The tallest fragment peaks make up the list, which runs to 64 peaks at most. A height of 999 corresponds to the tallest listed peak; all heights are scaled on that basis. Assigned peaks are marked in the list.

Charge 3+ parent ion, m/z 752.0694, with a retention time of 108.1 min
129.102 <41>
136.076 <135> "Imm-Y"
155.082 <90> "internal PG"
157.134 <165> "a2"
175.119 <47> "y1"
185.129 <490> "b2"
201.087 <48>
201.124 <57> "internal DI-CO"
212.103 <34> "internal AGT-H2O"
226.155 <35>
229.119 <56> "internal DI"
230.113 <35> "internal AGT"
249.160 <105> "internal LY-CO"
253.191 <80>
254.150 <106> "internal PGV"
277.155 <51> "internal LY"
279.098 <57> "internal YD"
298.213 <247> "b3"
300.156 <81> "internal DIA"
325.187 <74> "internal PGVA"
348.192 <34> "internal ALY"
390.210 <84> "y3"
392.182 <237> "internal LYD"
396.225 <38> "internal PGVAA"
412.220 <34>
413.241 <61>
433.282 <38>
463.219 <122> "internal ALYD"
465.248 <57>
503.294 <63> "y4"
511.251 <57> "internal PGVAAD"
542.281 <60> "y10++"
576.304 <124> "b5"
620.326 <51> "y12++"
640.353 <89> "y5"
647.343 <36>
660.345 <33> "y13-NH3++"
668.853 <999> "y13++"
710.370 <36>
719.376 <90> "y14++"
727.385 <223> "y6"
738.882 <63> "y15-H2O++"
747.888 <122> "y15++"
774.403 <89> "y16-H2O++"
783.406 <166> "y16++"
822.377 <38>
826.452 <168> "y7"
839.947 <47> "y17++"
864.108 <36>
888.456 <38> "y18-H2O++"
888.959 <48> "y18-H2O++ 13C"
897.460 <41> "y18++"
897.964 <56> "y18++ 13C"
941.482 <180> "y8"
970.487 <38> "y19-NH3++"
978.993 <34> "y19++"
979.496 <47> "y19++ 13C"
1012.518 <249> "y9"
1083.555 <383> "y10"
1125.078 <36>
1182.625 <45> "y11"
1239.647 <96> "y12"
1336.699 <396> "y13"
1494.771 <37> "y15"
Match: LALYDIAGTPGVAADVSHINTR
Chance of being right: 99%
Formula: C99H160N28O32
Bond coverage: 19 of 21
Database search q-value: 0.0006
Neutral mass: 2253.186 Da

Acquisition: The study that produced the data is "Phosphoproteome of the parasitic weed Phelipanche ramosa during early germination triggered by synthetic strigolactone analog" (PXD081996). The sample: organism: Phelipanche ramosa; material: seeds. The protein sample was treated with trypsin for digestion. MS instrument: Orbitrap Exploris 240 | fragmentation: HCD.